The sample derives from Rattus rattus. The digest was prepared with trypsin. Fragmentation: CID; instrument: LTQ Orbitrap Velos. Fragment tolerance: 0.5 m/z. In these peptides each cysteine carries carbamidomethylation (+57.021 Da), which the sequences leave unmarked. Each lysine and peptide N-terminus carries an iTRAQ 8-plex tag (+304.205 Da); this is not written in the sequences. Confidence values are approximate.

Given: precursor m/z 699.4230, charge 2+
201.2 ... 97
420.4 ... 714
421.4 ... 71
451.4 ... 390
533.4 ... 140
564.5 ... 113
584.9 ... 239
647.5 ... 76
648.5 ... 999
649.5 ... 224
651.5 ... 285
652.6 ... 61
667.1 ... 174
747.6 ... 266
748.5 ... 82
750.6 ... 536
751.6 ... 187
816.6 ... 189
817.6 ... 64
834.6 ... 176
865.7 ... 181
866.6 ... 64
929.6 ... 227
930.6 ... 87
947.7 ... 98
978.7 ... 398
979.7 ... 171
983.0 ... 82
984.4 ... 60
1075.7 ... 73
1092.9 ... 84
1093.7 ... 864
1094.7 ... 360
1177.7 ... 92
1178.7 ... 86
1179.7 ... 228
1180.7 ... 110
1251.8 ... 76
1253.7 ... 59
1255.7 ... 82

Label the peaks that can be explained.
648.5 (b3); 420.4 (b1); 750.6 (y4); 978.7 (y6); 451.4 (y1); 651.5 (y3); 747.6 (b4); 929.6 (b6-H2O); 649.5 (b3 iso1); 816.6 (b5-H2O); 751.6 (y4 iso1); 865.7 (y5); 834.6 (b5); 979.7 (y6 iso1); 533.4 (b2); 564.5 (y2); 947.7 (b6); 930.6 (b6-H2O iso1); 748.5 (b4 iso1); 421.4 (b1 iso1); 866.6 (y5 iso1); 652.6 (y3 iso1)

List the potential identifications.
1. DLDVSIK 99%

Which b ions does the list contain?
b1, b2, b3, b4, b5 and b6.

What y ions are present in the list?
y1, y2, y3, y4, y5 and y6.

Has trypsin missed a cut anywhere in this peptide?
None.

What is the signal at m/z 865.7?
You are looking at y5 at m/z 865.7, which corresponds to the last 5 residues (DVSIK), charge 1+.